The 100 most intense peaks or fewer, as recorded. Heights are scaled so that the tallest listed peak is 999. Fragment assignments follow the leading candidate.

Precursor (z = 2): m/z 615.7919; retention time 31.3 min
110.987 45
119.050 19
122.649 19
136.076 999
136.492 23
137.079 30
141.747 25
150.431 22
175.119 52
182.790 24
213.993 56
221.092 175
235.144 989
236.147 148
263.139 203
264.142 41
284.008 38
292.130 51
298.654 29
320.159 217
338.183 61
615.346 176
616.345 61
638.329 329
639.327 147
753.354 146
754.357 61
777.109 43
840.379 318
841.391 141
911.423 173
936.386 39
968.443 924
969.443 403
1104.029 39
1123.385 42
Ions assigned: 175.119 is y1; 338.183 is y2; 638.329 is y5; 753.354 is y6; 840.379 is y7; 911.423 is y8; 968.443 is y9; 263.139 is b2; 320.159 is b3; 235.144 is a2; 221.092 is int(YG); 292.130 is int(YGA); 136.076 is immonium Y; 137.079 is immonium Y iso1; 236.147 is a2 iso1; 264.142 is b2 iso1; 639.327 is y5 iso1; 754.357 is y6 iso1; 969.443 is y9 iso1
Proposed peptide: VYGASDSNVYR (confidence 99%)
PTMs: none
Molecular formula: C53H79N15O19
Matched intensity: 87%
Protein match: Growth hormone variant (GH2, P01242)
Protein's organism: Homo sapiens
Order not fixed by the main ion series: V1-Y2, S7-V9

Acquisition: The specimen is from Homo sapiens. Fragment ions were generated by HCD.